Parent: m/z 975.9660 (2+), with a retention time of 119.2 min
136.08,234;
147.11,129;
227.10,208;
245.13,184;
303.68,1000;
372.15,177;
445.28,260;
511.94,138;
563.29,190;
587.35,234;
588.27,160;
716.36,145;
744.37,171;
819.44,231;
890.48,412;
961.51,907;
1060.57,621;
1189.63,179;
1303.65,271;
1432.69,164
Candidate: AANDFENEVAATMAAALNK - near certain
Matched intensity: 60%
Cleavages seen: 11 of 18
From protein: Elongation factor Ts (tsf, Q8DS12)
Residues: 330-348
Neutral mass: 1949.917 Da
Residues the ladder does not order: A1-D4, T12-M13, A16-N18
Fragment assignments:
  961.51 y10
  1060.57 y11
  890.48 y9
  1303.65 y13
  445.28 y4
  587.35 y6
  819.44 y8
  1189.63 y12
  372.15 b4
  1432.69 y14
  147.11 y1

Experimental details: Species of origin: Streptococcus mutans serotype C. The sample: material: cytoplasmic membrane; medium: Terleckyj defined medium; genotype: wild type. Proteins were digested with trypsin. MS/MS acquired on Q Exactive HF.